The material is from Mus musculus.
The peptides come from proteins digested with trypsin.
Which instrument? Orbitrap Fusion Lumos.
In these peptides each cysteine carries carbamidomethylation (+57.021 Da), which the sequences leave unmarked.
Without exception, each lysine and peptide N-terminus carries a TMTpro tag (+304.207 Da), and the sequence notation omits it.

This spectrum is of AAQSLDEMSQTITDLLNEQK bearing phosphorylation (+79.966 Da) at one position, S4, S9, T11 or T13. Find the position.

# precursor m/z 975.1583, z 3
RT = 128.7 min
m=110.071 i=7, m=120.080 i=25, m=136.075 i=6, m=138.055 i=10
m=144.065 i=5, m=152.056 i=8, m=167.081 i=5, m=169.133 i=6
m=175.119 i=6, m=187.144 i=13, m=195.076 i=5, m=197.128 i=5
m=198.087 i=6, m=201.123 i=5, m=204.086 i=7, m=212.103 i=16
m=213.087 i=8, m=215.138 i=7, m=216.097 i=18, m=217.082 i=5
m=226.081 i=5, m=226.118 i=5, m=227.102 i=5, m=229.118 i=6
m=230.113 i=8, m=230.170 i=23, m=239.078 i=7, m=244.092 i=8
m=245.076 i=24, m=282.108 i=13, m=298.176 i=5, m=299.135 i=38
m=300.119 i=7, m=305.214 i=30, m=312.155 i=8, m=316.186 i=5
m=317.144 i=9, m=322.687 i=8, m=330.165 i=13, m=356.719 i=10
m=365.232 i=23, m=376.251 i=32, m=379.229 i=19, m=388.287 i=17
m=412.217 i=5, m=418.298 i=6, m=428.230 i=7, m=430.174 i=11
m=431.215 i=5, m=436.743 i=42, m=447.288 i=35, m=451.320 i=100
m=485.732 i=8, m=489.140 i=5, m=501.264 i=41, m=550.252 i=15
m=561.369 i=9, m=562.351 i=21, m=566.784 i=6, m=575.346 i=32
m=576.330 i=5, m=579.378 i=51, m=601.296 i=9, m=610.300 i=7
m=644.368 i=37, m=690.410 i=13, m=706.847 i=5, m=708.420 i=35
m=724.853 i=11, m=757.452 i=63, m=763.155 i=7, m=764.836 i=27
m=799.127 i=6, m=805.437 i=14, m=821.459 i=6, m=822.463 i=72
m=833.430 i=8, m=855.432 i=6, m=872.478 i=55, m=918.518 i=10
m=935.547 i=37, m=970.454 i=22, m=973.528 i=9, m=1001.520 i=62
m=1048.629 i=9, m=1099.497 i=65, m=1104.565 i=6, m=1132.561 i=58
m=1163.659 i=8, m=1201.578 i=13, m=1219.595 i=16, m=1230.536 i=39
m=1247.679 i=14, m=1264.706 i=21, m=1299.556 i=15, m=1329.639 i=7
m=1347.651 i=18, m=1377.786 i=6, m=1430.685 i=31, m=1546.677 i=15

The site that agrees with b6 at 970.454, b7 at 1099.497 and b8 at 1230.536 is S4 and not S9. The ion evidence from b6 at 970.454, b7 at 1099.497 and b8 at 1230.536 matches a modified S4 and not a modification on T11. The signal assigned to b6 at 970.454, b7 at 1099.497 and b8 at 1230.536 is compatible with S4 and not with T13. The peptide is AAQS(+79.97)LDEMSQTITDLLNEQK; the site is S4.

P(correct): 99%
Peaks accounted for: 187.14 is internal TI-CO; 197.13 is internal TI-H2O; 198.09 is internal SQ-H2O; 201.12 is internal LD-CO; 212.10 is internal QT-H2O; 215.14 is internal TI; 216.10 is internal SQ; 217.08 is internal TD; 226.08 is internal NE-H2O; 229.12 is internal LD; 230.11 is internal QT; 244.09 is internal NE; 245.08 is internal DE; 298.18 is internal TIT-H2O; 299.14 is internal SQT-H2O; 305.21 is intact tag; 312.16 is internal ITD-H2O; 316.19 is internal TIT; 317.14 is internal SQT; 330.17 is internal ITD; 376.25 is b1; 431.22 is internal TITD; 447.29 is b2; 451.32 is y1; 561.37 is y2-H2O; 562.35 is y2-NH3; 575.35 is b3; 579.38 is y2; 644.37 is b4-H3PO4; 690.41 is y3-H2O; 708.42 is y3; 757.45 is b5-H3PO4; 805.44 is y4-NH3; 822.46 is y4; 855.43 is b5; 872.48 is b6-H3PO4; 918.52 is y5-NH3; 935.55 is y5; 970.45 is b6; 1001.52 is b7-H3PO4; 1048.63 is y6; 1099.50 is b7; 1132.56 is b8-H3PO4; 1163.66 is y7; 1219.60 is b9-H3PO4; 1230.54 is b8; 1247.68 is y8-NH3; 1264.71 is y8; 1299.56 is b9-H2O; 1347.65 is b10-H3PO4; 1377.79 is y9; 1546.68 is b11